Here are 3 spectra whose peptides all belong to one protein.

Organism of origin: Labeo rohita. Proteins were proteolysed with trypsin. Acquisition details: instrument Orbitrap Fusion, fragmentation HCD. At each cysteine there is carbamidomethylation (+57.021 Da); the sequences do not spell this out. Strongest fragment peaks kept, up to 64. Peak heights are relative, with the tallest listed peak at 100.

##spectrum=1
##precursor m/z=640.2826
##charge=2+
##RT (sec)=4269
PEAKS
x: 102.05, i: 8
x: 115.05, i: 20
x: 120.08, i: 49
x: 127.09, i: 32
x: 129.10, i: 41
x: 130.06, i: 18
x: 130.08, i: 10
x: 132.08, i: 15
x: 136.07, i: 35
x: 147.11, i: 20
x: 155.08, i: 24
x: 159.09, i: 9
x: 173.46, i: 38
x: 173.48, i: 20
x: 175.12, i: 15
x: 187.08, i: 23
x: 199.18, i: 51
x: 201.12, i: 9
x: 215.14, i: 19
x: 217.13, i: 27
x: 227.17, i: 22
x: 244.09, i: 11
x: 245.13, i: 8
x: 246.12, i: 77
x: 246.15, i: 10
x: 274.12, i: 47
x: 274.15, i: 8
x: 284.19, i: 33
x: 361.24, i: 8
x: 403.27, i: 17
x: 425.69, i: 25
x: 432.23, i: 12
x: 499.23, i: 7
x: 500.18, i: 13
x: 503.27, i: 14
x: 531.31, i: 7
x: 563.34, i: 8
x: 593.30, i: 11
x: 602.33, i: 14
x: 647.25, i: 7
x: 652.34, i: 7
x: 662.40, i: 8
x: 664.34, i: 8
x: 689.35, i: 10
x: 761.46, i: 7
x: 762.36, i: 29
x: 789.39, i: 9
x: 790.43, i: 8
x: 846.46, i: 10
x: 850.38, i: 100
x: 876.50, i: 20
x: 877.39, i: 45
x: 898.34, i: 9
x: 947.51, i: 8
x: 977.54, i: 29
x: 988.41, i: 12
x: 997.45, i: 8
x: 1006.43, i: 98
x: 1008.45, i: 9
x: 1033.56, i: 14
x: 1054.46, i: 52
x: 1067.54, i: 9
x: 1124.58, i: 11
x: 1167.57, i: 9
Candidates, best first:
#1 SWEDCVAWAR (near certain, 99%)
Marked peaks:
* 102.05 = E immonium
* 159.09 = W immonium
* 175.12 = y1
* 246.12 = a2
* 246.15 = y2
* 274.12 = b2
* 432.23 = y3
* 503.27 = y4
* 602.33 = y5
* 762.36 = y6
* 877.39 = y7
* 988.41 = y8-H2O
* 1006.43 = y8
Likely co-fragmented peptide: ILGFPCNQFGK, 2+, precursor 640.83. Ions: y1 147.11, b2 227.17, b3 284.19, y7 850.38, y8 997.45, y9 1054.46

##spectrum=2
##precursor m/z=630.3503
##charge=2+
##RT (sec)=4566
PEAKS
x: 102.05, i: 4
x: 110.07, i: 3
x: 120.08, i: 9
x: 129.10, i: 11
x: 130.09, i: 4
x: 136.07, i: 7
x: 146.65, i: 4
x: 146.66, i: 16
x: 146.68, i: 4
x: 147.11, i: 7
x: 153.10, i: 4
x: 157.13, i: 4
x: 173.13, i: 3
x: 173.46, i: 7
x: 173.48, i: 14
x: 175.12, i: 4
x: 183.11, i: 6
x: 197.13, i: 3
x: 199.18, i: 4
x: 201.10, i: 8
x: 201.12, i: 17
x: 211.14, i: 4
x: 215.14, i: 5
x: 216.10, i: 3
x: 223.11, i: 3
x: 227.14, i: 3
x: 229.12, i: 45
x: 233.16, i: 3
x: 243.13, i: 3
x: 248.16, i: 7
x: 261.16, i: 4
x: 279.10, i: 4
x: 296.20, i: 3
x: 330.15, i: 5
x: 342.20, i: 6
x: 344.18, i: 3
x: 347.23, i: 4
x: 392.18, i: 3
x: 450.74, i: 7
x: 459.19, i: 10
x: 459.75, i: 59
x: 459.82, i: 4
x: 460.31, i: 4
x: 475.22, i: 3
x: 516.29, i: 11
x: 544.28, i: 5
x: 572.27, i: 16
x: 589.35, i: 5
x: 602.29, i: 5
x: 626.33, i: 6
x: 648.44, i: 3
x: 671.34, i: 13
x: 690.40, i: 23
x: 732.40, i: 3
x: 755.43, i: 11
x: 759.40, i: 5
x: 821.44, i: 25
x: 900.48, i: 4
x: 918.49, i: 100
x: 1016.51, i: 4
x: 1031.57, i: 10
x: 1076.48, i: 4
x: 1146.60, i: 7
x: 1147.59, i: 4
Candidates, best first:
#1 LDLPMTEIVTK (near certain, 99%)
Marked peaks:
* 102.05 = E immonium
* 129.10 = y1-H2O
* 130.09 = y1-NH3
* 147.11 = y1
* 201.12 = a2
* 211.14 = internal-LP
* 215.14 = internal-EI-CO
* 229.12 = b2
* 243.13 = internal-EI
* 248.16 = y2
* 330.15 = internal-PMT
* 342.20 = b3
* 344.18 = internal-TEI
* 347.23 = y3
* 450.74 = y8-H2O^2
* 459.19 = internal-PMTE
* 459.75 = y8^2
* 460.31 = y4
* 516.29 = y9^2
* 572.27 = internal-PMTEI
* 589.35 = y5
* 671.34 = b6
* 690.40 = y6
* 821.44 = y7
* 900.48 = y8-H2O
* 918.49 = y8
* 1031.57 = y9
* 1146.60 = y10

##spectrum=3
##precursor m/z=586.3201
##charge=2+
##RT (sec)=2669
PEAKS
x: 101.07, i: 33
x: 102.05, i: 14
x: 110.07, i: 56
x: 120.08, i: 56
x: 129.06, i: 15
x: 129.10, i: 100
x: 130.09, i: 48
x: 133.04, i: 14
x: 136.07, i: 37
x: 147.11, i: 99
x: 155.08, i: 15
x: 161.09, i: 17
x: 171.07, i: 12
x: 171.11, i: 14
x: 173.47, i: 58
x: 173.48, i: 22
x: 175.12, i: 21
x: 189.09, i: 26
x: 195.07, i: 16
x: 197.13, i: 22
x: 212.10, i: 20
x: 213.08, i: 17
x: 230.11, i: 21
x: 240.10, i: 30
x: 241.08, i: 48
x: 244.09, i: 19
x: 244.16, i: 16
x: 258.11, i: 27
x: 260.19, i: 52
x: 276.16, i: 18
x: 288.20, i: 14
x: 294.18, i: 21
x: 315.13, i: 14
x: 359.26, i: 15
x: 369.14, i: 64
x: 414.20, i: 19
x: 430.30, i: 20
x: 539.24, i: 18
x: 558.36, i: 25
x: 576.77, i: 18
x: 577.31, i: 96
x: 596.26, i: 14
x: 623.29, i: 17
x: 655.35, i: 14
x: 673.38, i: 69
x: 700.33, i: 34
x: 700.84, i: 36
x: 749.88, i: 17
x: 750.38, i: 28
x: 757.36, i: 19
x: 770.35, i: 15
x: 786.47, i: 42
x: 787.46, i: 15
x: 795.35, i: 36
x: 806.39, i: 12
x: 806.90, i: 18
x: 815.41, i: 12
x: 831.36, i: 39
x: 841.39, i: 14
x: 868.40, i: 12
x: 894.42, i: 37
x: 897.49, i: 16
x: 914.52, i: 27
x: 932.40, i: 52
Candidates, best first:
#1 QEQLDQAVIK (near certain, 99%)
Marked peaks:
* 101.07 = a1
* 102.05 = E immonium
* 129.10 = y1-H2O
* 130.09 = y1-NH3
* 147.11 = y1
* 171.11 = internal-AV
* 230.11 = a2
* 240.10 = b2-H2O
* 241.08 = b2-NH3
* 244.09 = internal-DQ
* 258.11 = b2
* 260.19 = y2
* 315.13 = internal-DQA
* 359.26 = y3
* 369.14 = b3-NH3
* 414.20 = internal-DQAV
* 430.30 = y4
* 558.36 = y5
* 577.31 = parent-H2O^2
* 596.26 = b5-H2O
* 673.38 = y6
* 786.47 = y7
* 795.35 = b7-H2O
* 894.42 = b8-H2O
* 897.49 = y8-NH3
* 914.52 = y8

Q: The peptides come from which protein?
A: E1 ubiquitin-activating enzyme (ROHU_023509, A0A498MPV8).

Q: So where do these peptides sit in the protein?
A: QEQLDQAVIK (375-384), SWEDCVAWAR (691-700), LDLPMTEIVTK (1000-1010).

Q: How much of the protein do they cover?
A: 3%, that is 31 of 1047 residues.